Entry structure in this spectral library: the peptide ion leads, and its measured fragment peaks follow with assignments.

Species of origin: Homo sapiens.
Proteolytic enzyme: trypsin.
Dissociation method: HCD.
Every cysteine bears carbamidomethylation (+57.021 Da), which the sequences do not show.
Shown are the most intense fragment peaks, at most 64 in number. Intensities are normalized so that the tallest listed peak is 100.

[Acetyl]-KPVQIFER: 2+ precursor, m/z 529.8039
888.493 100 <y7>
126.091 75
791.441 73 <y6>
692.372 67 <y5>
367.235 39 <b3>
564.314 38 <y4>
175.119 29 <y1>
169.133 22 <int(PV-CO)>
268.165 22 <b2>
325.186 21 <int(PVQ)>
451.228 20 <y3>
444.751 20 <y7^2>
240.171 19 <a2>
197.128 18 <int(PV)>
574.356 10
675.352 9 <y5-NH3>
674.359 9 <y5-H2O>
687.435 9
816.481 8
129.103 8
671.354 7
1048.549 6
143.118 6 <a1>
226.082 6
244.091 5
500.886 5
120.081 5 <immonium F>
216.098 5
181.060 5
201.123 5
147.113 5
213.993 5
228.133 4 <int(VQ)>
287.135 4 <y2-NH3>
227.177 4
158.093 4 <y1-NH3>
112.161 4
449.361 4
324.413 4
185.165 4
185.398 4
136.075 4
190.129 3
157.060 3
110.072 3
122.081 3
126.141 3
120.669 3
Confidence: 95%